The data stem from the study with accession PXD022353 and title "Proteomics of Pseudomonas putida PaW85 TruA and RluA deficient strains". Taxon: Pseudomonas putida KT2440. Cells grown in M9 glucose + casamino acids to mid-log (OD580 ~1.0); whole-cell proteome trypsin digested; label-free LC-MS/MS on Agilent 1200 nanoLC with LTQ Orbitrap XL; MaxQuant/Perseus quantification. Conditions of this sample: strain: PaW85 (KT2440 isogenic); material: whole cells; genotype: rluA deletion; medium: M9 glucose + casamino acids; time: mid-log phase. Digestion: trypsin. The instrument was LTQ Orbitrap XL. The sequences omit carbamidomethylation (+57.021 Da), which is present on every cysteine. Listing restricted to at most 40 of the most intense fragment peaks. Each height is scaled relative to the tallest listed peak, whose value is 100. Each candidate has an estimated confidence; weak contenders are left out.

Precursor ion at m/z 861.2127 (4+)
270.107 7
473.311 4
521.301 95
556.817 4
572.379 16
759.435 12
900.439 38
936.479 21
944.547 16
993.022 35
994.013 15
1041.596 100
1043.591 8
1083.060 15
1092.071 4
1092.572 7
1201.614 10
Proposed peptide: TNKIIQQLEAEQMSKEIPTFAPGDTVVVQVK
Estimated confidence: 45%
Could also be: TNKIIQQIEAEQMSKEIPTFAPGDTVVVQVK (prob. 45%)
The I/L forms fit the peaks equally well.
Peak identities for the first candidate: 473.311 y4, 572.379 y5, 944.547 y9, 1041.596 y10, 521.301 y10 2+, 556.817 y11 2+, 936.479 b16 2+, 993.022 b17 2+, 1092.071 b19 2+, 1083.060 b19-H2O 2+, 270.107 internal PGD, 1092.572 b19 2+ iso1